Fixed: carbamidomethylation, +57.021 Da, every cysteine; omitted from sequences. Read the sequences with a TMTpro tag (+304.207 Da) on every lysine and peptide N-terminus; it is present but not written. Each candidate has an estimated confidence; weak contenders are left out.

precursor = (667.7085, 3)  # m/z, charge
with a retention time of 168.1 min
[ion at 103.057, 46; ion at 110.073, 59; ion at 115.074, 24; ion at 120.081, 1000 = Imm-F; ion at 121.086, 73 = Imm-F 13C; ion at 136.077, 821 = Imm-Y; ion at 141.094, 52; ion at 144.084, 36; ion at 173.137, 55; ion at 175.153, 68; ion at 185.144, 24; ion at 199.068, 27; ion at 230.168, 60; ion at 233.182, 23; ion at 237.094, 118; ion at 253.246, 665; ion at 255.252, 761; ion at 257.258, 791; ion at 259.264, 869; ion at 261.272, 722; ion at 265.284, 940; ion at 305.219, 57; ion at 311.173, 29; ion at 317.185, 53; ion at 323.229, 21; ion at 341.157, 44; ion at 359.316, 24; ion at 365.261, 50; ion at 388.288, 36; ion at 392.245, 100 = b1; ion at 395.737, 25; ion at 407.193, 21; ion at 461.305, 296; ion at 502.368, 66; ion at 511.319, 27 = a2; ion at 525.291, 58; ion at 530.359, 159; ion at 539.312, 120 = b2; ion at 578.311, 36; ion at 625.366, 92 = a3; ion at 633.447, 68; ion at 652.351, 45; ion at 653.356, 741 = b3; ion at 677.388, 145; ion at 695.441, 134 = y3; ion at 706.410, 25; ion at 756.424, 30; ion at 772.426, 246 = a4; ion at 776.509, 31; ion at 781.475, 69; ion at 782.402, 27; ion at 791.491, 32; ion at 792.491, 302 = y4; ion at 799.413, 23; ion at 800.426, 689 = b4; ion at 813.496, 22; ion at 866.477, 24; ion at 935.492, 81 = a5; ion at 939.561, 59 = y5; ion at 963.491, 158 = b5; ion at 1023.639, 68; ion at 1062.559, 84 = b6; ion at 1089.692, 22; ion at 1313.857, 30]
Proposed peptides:
- SFNFYVFPKPF, 99%
Elemental formula: C89[13C]14H143N15[15N]4O21
Precursor mass error: -1.0 ppm
Matched intensity: 40%
Cleavages seen: 8 of 10
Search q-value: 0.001
Peptide ends: one end was not made by the enzyme
Stretches of unproven order: K9-F11

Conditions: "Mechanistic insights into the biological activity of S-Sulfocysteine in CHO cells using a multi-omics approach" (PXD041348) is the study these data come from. The sample originates from Cricetulus griseus. Sample details: run type: fraction series; strain: CHO-K1 GS; material: cells; extract: tryptic peptides, high pH reversed-phase fraction; fraction: fraction 4. Proteolysis: trypsin. Instrument: timsTOF Pro.